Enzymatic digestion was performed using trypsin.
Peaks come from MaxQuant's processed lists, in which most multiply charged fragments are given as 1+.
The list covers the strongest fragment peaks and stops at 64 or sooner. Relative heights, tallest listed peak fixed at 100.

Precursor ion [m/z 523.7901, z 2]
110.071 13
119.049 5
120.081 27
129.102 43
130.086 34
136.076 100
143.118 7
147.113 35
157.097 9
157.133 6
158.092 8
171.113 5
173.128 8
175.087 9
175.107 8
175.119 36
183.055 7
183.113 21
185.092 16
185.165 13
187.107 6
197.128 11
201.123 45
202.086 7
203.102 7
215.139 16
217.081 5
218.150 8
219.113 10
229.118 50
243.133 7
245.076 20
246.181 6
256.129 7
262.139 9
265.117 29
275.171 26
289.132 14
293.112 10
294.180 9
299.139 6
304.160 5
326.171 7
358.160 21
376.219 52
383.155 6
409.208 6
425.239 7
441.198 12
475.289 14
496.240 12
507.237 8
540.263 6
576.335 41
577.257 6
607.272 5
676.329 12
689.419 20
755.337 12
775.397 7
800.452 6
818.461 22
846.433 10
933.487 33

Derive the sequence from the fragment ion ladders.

For precursor m/z 523.7901 and charge 2+: neutral mass 1045.566 Da.

y ions, from the C-terminus, starting at water plus a proton (19.018):
y1 147.113: +128.095 = K
y2 218.150: +71.037 = A
y3 275.171: +57.021 = G
y4 376.219: +101.048 = T
y5 475.289: +99.070 = V
y6 576.335: +101.046 = T
y7 689.419: +113.084 = L/I
y8 818.461: +129.042 = E
y9 933.487: +115.026 = D
Spacing between the final y ion and MH+: 113.09 = L/I

b series, N-terminal end first, starting from the mass of a proton (1.007):
b2 229.118: +228.111 = a gap that fits D + L/I, or E + V, or M + P (order open)
b3 358.160: +129.042 = E

Matched to IDEITVTGAK, 1045.566 Da calc. These steps cannot tell L from I.

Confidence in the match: almost certain
Ions assigned: 147.113 is y1, 218.150 is y2, 275.171 is y3, 376.219 is y4, 475.289 is y5, 576.335 is y6, 689.419 is y7, 818.461 is y8, 933.487 is y9, 229.118 is b2, 358.160 is b3, 129.102 is y1-H2O, 130.086 is y1-NH3, 800.452 is y8-H2O, 201.123 is a2